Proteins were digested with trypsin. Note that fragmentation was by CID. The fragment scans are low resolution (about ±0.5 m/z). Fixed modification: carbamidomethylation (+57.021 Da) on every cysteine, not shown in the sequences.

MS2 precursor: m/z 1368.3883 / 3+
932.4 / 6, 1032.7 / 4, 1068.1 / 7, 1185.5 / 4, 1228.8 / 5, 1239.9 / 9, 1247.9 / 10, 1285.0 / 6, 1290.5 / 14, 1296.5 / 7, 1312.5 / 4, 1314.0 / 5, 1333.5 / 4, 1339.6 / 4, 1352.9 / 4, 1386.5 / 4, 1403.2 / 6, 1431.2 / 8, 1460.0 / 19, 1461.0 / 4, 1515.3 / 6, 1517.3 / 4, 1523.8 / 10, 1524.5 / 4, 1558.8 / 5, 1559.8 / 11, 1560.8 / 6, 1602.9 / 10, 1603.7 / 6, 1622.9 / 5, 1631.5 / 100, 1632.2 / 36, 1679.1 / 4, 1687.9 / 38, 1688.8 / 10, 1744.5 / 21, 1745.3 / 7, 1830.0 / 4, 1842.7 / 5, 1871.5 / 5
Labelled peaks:
932.4: y17^2
1032.7: y19^2
1068.1: y20^2
1185.5: b12
1228.8: y36^3
1239.9: y23^2
1247.9: y37^3
1290.5: b26^2 or y38^3
1296.5: y24^2
1431.2: y27^2
1460.0: y28^2
1523.8: y14 or y29^2
1559.8: y30^2
1602.9: y31^2
1631.5: y32^2
1687.9: y33^2
1744.5: y34^2
1842.7: y36^2
Best hit: SFQGPVLIGSAQGGVNIEDVAAENPEAIVKEPIDIVEGIK (90%)
Modifications: none
Theoretical neutral mass: 4102.1474 Da
Observed mass: 4102.143 Da